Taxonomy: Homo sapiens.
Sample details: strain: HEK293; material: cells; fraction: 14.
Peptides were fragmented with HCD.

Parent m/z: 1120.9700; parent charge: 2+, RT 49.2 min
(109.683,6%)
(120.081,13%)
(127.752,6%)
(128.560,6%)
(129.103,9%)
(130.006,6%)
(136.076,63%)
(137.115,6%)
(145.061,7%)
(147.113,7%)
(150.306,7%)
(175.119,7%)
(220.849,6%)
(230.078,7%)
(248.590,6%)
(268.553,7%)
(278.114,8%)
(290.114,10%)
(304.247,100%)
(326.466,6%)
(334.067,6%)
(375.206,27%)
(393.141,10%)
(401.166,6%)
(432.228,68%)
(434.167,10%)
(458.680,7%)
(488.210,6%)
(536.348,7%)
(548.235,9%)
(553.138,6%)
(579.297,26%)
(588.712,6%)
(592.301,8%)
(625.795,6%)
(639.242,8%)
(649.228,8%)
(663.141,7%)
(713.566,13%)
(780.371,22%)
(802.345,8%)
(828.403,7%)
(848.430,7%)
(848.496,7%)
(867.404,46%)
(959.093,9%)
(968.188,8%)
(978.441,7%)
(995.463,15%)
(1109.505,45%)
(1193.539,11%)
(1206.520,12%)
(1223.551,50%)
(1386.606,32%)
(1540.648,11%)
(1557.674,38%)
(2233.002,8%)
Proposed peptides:
- GSYNDFGNYNNQSSNFGPMK [confident]
Mass error: +1.1 ppm
Observed mass: 2239.925 Da
Order not shown by the fragments: G1-S2, Y3-F6, G7-N8, S14-N15, P18-M19
Matched peaks:
147.113: y1 +K
375.206: y3 +PM
432.228: y4 +G
579.297: y5 +F
780.371: y7 +SN
867.404: y8 +S
995.463: y9 +Q
1109.505: y10 +N
1223.551: y11 +N
1386.606: y12 +Y
1557.674: y14 +GN
145.061: b2 +GS
129.103: y1-H2O
978.441: y9-NH3
1206.520: y11-NH3
1540.648: y14-NH3
290.114: b3-H2O
230.078: internal ND
278.114: internal YN
393.141: internal YND
434.167: internal NDFG
120.081: imm(F)
136.076: imm(Y)